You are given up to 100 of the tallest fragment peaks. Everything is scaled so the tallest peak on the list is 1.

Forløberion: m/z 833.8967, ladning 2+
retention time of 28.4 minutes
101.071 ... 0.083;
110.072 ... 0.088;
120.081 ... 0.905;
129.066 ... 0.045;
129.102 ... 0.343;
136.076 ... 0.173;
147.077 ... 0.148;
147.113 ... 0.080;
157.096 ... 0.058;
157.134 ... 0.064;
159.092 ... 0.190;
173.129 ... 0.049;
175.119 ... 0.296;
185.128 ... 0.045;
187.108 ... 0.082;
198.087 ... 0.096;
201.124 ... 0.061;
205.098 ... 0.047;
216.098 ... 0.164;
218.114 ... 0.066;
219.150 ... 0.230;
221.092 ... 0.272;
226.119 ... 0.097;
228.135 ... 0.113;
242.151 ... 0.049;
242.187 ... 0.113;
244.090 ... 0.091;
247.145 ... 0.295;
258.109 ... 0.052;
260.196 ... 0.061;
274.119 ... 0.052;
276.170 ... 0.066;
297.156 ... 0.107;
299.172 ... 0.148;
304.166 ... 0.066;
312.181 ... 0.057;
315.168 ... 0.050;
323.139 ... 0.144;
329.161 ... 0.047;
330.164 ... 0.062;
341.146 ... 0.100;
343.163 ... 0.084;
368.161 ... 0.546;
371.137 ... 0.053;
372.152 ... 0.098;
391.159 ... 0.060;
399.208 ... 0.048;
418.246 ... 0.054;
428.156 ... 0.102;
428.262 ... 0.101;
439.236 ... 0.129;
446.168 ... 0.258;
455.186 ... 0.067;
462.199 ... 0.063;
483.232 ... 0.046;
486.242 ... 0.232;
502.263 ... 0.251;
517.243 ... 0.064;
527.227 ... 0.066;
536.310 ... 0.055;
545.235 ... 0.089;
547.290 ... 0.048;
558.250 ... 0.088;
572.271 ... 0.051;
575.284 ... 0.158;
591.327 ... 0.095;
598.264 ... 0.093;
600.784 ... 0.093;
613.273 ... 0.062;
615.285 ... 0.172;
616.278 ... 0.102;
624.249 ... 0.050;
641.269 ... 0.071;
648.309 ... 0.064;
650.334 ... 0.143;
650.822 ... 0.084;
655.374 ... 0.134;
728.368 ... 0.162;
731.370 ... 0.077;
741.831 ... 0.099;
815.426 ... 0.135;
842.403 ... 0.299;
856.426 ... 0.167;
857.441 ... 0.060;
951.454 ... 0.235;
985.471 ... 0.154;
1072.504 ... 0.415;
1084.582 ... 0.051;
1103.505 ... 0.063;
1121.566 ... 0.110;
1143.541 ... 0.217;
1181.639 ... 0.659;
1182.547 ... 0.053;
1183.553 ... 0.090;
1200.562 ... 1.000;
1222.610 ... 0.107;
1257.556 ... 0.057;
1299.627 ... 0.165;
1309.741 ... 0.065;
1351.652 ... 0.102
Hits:
- YGFVGASEQLESSHR (prob. 0.99)
Elemental formula: C72H107N21O25
Calculated mass: 1665.7747 Da
Precursor error: +2.5 ppm
Share of listed intensity explained: 43%
Backbone bonds with an ion: 13 of 14
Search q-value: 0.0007
Observed mass: 1665.779 Da
Stretches of unproven order: Y1-G2
Interpreted peaks:
| m/z | ion |
|---|---|
| 101.071 | imm Q |
| 110.072 | imm H |
| 120.081 | imm F |
| 136.076 | imm Y |
| 175.119 | y1 |
| 198.087 | int GAS-H2O |
| 216.098 | int GAS |
| 221.092 | b2 |
| 228.135 | int VGA |
| 304.166 | int GFV |
| 312.181 | y2 |
| 315.168 | int VGAS |
| 330.164 | int LES |
| 368.161 | b3 |
| 399.208 | y3 |
| 486.242 | y4 |
| 572.271 | y10++ |
| 598.264 | y5-NH3 |
| 600.784 | y11++ |
| 615.285 | y5 |
| 728.368 | y6 |
| 856.426 | y7 |
| 985.471 | y8 |
| 1072.504 | y9 |
| 1143.541 | y10 |
| 1182.547 | y11-H2O |
| 1200.562 | y11 |
| 1299.627 | y12 |

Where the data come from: Enzyme: trypsin. Spectrometer: Q Exactive.